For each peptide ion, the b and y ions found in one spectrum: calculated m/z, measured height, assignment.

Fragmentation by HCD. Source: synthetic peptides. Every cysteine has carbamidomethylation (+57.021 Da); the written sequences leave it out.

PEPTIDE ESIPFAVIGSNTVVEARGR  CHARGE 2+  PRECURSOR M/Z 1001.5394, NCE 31
459.279;2.0 = y4
836.960;8.0 = y16^2
937.018;2.0 = y18^2
1001.549;100.0 = y9
1145.602;2.0 = y11
1258.686;1.0 = y12

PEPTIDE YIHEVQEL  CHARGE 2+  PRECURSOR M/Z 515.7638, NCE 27
132.102;100.0 = y1
261.145;13.1 = y2
385.695;14.1 = b6^2
414.214;22.2 = b3
488.271;22.2 = y4
543.256;52.5 = b4
642.325;74.8 = b5
754.373;5.1 = y6
770.383;86.9 = b6
899.426;83.8 = b7

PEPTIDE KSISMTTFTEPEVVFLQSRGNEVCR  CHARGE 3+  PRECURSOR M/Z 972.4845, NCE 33
175.119;51.0 = y1
216.134;11.0 = b2
329.218;18.0 = b3
416.250;10.0 = b4
434.218;17.0 = y3
547.291;9.0 = b5
648.339;8.0 = b6
734.325;11.0 = y6
749.386;9.0 = b7
782.407;18.0 = y13^2
895.454;100.0 = y15^2
896.455;32.0 = b8
959.976;18.0 = y16^2
1010.499;53.0 = y17^2
1084.034;36.0 = y18^2
1134.557;71.0 = y19^2
1185.081;56.0 = y20^2
1250.602;14.0 = y21^2
1294.118;33.0 = y22^2
1394.176;17.0 = y24^2

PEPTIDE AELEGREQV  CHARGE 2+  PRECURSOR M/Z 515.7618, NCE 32
118.086;6.0 = y1
201.087;79.0 = b2
314.171;8.0 = b3
415.722;6.0 = y7^2
588.310;76.0 = y5
717.353;100.0 = y6
785.379;4.0 = b7
830.437;97.0 = y7
913.437;7.0 = b8
959.479;4.0 = y8